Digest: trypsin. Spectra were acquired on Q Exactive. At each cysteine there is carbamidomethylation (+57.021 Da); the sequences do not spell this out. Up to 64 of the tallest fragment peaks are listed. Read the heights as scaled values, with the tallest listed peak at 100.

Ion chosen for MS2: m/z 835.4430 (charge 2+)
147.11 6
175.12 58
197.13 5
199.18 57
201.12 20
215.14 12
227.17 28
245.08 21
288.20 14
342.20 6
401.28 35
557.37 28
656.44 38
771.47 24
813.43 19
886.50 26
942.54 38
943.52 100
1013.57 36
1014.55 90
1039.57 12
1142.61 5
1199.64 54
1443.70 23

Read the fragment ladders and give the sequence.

The neutral mass of the precursor (m/z 835.4430, 2+) is 1668.871 Da.

y series from the C-terminal end, starting value H2O + H+ (19.018):
y1 175.12: +156.10 = R
y2 288.20: +113.08 = L/I
y3 401.28: +113.08 = L/I
y 557.37: +156.09 = perhaps R, or G + V (order unknown)
y 656.44: +99.07 = V
y 771.47: +115.03 = possibly D
y 886.50: +115.03 = D
y 943.52: +57.02 = G
y 1014.55: +71.03 = A
y 1142.61: +128.06 = Q
y 1199.64: +57.03 = G
y 1443.70: +244.06 = perhaps D + E (order unknown)
From the final y ion to the whole peptide (MH+): 226.18 = possibly L/I + L/I

b series, N-terminal residue first, counted from a proton (1.007):
b2 227.17: +226.16 = possibly L/I + L/I
b3 342.20: +115.03 = D

Across the two ladders, b 342.20 to the complement of y 1199.64: 129.05 = E

Reading, N- to C-terminus: <gap 226.16>DEGQAGD<gap 115.03>V<gap 156.09>LLR (unresolved stretches are given as masses). Read L as L or I.

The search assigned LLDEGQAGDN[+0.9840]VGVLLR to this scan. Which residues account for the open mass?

LL weighs 226.168, for the gap of 226.16.
N[+0.9840] weighs 115.027, for the gap of 115.03.
GV weighs 156.090, for the gap of 156.09.
Peptide mass: 1668.868 Da (calculated).

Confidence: 99%
Fragment matches:
* 175.12 = y1
* 199.18 = a2
* 227.17 = b2
* 245.08 = DE internal
* 288.20 = y2
* 342.20 = b3
* 401.28 = y3
* 557.37 = y5
* 656.44 = y6
* 771.47 = y7
* 886.50 = y8
* 943.52 = y9
* 1014.55 = y10
* 1142.61 = y11
* 1199.64 = y12
* 1443.70 = y14